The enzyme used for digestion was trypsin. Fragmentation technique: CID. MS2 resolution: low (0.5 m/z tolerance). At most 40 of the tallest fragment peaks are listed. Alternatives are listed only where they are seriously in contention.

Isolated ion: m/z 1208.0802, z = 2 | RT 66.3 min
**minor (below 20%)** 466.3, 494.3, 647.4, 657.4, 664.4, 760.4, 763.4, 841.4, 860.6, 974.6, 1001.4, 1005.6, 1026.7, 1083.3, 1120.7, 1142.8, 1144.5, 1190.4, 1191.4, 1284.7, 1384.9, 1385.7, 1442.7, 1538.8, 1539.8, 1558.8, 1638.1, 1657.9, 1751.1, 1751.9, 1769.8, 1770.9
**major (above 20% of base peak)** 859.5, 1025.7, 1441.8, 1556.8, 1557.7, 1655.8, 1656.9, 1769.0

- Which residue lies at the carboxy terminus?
  K = lysine.

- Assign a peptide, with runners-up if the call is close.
  YSDPALLVDGTYDNQVGNFAAGK
Probability: 99%

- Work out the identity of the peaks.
  1556.8  y15
1557.7  y15 iso1
859.5  b8
1655.8  y16
1441.8  y14
1025.7  y20^2+
1769.0  y17
1656.9  y16 iso1
1769.8  y17 iso1
1384.9  y13
760.4  b7
1005.6  y10
1442.7  y14 iso1
647.4  b6
860.6  b8 iso1
1538.8  y15-H2O
1120.7  y11
1539.8  y15-H2O iso1
1751.9  b16
841.4  b8-H2O
664.4  y7
763.4  y8
1083.3  y21^2+
1385.7  y13 iso1
974.6  b9
1751.1  y17-H2O

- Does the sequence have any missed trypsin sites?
  None.

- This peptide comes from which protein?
  Raffinose/stachyose/melibiose transport system substrate-binding protein (SAMN02745229_01877, A0A1M5Z072, Butyrivibrio fibrisolvens), residues 258 to 280.